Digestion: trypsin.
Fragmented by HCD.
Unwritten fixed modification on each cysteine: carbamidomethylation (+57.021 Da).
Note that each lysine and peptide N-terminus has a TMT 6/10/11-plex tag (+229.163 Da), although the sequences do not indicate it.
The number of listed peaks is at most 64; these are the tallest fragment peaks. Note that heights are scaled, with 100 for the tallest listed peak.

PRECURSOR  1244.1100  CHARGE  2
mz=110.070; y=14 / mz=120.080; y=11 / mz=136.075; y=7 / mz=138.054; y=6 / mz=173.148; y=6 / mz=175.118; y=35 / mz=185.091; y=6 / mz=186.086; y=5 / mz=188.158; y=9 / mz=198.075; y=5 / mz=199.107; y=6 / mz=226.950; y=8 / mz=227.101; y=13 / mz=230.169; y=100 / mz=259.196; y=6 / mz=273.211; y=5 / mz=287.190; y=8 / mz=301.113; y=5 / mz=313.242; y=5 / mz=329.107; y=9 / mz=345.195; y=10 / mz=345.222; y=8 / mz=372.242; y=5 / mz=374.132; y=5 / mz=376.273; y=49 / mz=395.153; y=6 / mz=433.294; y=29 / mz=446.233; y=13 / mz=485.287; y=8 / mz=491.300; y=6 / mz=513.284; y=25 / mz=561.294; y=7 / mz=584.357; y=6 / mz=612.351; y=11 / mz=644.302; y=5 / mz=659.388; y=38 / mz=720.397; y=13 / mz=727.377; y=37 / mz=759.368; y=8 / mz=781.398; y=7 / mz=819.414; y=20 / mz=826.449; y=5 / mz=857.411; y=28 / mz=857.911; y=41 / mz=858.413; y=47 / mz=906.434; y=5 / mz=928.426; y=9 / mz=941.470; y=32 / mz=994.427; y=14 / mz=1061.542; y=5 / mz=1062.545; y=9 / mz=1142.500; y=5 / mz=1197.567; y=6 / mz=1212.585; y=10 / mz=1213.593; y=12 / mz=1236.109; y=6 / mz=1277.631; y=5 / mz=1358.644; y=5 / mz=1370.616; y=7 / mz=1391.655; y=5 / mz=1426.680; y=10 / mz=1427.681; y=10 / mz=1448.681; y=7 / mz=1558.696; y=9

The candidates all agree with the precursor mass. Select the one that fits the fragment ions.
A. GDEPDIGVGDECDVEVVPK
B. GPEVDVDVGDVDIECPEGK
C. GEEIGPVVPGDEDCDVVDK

Choice B, GPEVDVDVGDVDIECPEGK. Matches among the b and y ions: 2 for A, 13 for B and 3 for C.

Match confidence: firm, 99%
Marked peaks:
mz,ion
230.169,tag ion
259.196,a1
287.190,b1
376.273,y1
433.294,y2
485.287,a3
513.284,b3
584.357,a4
612.351,b4
659.388,y4
727.377,b5
819.414,y5
826.449,b6
941.470,b7
1061.542,y7
1212.585,b10
1213.593,b10 iso1
1426.680,b12
1427.681,b12 iso1